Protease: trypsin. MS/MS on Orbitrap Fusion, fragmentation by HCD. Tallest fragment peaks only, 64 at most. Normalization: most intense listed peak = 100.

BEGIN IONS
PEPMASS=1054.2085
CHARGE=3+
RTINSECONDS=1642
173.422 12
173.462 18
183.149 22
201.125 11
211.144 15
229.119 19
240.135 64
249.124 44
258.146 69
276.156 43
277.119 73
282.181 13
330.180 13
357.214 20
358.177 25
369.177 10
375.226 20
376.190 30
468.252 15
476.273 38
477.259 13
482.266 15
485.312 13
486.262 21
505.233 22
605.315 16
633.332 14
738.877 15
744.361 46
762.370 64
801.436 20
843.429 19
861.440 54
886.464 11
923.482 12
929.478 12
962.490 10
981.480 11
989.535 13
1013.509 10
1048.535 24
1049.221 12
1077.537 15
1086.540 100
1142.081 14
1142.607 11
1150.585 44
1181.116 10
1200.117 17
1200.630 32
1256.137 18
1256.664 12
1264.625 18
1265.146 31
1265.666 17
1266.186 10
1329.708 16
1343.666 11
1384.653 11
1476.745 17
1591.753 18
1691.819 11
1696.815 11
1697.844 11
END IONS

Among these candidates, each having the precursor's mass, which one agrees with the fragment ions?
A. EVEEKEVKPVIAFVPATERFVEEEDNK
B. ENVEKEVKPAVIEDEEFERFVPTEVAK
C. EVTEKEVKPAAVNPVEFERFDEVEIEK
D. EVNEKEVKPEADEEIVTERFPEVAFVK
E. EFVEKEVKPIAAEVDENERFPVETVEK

EFVEKEVKPIAAEVDENERFPVETVEK, labeled E. Totals of matched b and y ions: 4 for A, 0 for B, 3 for C, 2 for D and 19 for E.

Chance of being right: 0.99
Labelled peaks: 276.156 (y2 +EK); 375.226 (y3 +V); 476.273 (y4 +T); 605.315 (y5 +E); 801.436 (y7 +PV); 1476.745 (y12); 738.877 (y12(2+)); 1591.753 (y13 +D); 981.480 (y17(2+)); 1086.540 (y19(2+) +PI); 1150.585 (y20(2+) +K); 1200.117 (y21(2+) +V); 277.119 (b2 +EF); 376.190 (b3 +V); 505.233 (b4 +E); 633.332 (b5 +K); 762.370 (b6 +E); 861.440 (b7 +V); 989.535 (b8 +K); 258.146 (y2-H2O); 357.214 (y3-H2O); 1077.537 (y19-H2O(2+)); 1142.081 (y20-NH3(2+)); 1256.137 (y22-NH3(2+)); 358.177 (b3-H2O); 744.361 (b6-H2O); 843.429 (b7-H2O); 486.262 (b8-H2O(2+)); 249.124 (a2); 1048.535 (precursor-NH3(3+)); 183.149 (int(PI-CO)); 201.125 (int(TV)); 211.144 (int(PI)); 229.119 (int(VE)); 282.181 (int(PIA)); 482.266 (int(PIAAE)); 485.312 (int(KEVK))